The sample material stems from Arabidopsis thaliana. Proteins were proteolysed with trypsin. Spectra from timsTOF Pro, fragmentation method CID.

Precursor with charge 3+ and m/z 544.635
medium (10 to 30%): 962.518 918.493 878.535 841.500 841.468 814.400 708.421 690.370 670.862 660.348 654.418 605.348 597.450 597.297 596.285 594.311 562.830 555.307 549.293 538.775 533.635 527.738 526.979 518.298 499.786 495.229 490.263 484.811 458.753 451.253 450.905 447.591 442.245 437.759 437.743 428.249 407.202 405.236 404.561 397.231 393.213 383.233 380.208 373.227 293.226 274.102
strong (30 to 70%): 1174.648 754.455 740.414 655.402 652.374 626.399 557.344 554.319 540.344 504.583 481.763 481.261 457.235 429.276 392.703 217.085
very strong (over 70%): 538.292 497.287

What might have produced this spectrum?
1. DTLKVPHTSVGGGHVK, confident

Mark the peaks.
497.29: y5, 554.32: y6, 740.41: y8, 841.47: y9, 538.29: y11 2+, 1174.65: y12, 708.42: y14 2+, 217.09: b2, 557.34: b5, 490.26: b9 2+, 437.74: b8-H2O 2+, 962.52: b9-NH3, 481.26: b9-H2O 2+, 481.76: b9-NH3 2+